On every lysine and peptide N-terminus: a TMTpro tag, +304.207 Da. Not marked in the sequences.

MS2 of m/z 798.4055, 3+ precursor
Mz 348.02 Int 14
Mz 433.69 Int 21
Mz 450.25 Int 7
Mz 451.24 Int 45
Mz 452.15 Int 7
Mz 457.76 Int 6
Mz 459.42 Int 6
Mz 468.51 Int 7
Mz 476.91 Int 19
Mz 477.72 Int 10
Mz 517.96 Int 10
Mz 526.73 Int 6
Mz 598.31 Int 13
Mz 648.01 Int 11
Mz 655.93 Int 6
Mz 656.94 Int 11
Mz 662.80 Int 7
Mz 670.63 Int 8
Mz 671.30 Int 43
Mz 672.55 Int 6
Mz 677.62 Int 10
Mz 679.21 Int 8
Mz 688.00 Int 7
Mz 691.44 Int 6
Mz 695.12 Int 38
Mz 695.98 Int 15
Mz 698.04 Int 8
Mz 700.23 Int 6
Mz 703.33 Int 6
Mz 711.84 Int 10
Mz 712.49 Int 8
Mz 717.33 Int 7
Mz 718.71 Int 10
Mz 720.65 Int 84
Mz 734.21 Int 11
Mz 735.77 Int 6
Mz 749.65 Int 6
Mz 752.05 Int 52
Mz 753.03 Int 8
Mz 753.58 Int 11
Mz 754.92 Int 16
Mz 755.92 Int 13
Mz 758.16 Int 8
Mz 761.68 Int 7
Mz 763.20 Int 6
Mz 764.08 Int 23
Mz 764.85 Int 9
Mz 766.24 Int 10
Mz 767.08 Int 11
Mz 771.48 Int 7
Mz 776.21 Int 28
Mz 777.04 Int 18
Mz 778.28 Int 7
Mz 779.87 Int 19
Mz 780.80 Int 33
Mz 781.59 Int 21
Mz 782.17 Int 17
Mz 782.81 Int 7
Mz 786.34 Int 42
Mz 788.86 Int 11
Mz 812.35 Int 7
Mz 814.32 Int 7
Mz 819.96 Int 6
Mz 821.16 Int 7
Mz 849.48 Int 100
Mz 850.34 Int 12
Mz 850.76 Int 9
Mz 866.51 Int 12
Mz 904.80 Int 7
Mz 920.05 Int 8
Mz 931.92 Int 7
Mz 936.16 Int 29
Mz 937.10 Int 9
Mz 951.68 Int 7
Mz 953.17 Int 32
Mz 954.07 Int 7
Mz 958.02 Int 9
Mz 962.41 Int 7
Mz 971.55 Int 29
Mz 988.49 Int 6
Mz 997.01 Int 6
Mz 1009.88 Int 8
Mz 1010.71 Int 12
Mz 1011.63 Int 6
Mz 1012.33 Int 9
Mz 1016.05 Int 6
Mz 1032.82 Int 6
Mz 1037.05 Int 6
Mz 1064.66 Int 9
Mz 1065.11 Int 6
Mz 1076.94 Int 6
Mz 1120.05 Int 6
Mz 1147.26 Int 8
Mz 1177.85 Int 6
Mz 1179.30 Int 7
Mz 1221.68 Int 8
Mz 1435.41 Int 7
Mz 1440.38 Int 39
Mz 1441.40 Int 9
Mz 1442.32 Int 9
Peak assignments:
451.24 → y1 +K
598.31 → y2 +F
695.12 → y3 +P
348.02 → y3(2+)
752.05 → y4 +G
433.69 → y5(2+) +N
953.17 → y6 +S
526.73 → y7(2+) +V
951.68 → y15(2+)
671.30 → b9(2+)
1440.38 → b10 +V
720.65 → b10(2+)
764.08 → b11(2+) +S
821.16 → b12(2+) +N
849.48 → b13(2+) +G
971.55 → b15(2+) +PF
734.21 → y4-H2O
936.16 → y6-NH3
711.84 → b10-H2O(2+)
452.15 → y1+i
695.98 → y3+i
753.03 → y4+i
937.10 → y6-NH3+i
954.07 → y6+i
1441.40 → b10+i
Candidate peptides:
1. WNTNAGDDYVSNGPFK (0.99)
Modifications: only the fixed ones; Precursor error: +0.1 ppm; Intensity explained: 48%; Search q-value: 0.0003; Measured neutral mass: 2392.195 Da; Order taken from the database: N2-Y9

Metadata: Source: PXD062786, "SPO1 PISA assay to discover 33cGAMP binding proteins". The sample originates from Bacillus phage SPO1. Conditions of this sample: material: phage-infected cell lysate; extract: soluble protein after heat treatment (PISA); multiplexed conditions: buffer control, 3′3′-cGAMP 200 µM, 3′3′-cGG 200 µM; heat gradient 48–58 °C. Enzyme used for proteolysis: trypsin. The instrument was Orbitrap Eclipse, and the fragmentation method was CID. The fragment scans are low resolution (about ±0.5 m/z).